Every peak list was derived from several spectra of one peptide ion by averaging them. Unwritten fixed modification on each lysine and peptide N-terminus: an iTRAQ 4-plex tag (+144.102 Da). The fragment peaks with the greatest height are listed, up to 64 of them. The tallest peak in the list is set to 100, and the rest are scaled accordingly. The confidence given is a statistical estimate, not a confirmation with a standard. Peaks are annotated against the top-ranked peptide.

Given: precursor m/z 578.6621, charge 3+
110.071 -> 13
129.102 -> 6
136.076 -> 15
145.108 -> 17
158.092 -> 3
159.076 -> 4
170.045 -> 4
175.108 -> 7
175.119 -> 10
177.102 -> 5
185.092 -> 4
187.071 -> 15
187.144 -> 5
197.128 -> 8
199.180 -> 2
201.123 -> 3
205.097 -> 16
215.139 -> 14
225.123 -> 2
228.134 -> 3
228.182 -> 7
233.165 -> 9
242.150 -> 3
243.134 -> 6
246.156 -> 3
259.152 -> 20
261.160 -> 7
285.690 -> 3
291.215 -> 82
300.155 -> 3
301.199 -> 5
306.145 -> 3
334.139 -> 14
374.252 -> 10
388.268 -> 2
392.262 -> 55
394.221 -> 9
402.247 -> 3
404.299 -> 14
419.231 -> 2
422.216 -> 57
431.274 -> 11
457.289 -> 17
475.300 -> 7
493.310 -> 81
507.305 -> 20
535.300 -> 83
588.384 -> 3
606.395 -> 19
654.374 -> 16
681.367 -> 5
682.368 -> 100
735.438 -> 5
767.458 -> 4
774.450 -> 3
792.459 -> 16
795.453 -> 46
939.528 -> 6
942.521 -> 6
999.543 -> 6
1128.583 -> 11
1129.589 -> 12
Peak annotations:
  291.215 y1 +K
  392.262 y2 +T
  493.310 y3 +T
  606.395 y4 +I
  735.438 y5 +E
  792.459 y6 +G
  939.528 y7 +F
  259.152 b1 +N
  422.216 b2 +Y
  535.300 b3 +I
  682.368 b4 +F
  795.453 b5 +I
  942.521 b6 +F
  999.543 b7 +G
  1128.583 b8 +E
  374.252 y2-H2O
  475.300 y3-H2O
  588.384 y4-H2O
  774.450 y6-H2O
  394.221 a2
  507.305 a3
  654.374 a4
  767.458 a5
  159.076 internal GE-CO
  177.102 internal FG-CO
  187.071 internal GE
  187.144 internal IT-CO
  197.128 internal IT-H2O
  205.097 internal FG
  215.139 internal IT
  225.123 internal EI-H2O
  233.165 internal IF-CO
  243.134 internal EI
  261.160 internal IF
  300.155 internal GEI
  334.139 internal FGE
  136.076 imm(Y)
  145.108 whole tag
  1129.589 b8 isotope
Matches:
1) NYIFIFGEITTK, 99%
Elemental formula: C78[13C]6H128N16[15N]2O21; Calculated monoisotopic mass: 1732.9643 Da

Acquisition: The sample originates from Plasmodium falciparum. Ion dissociation was performed by HCD.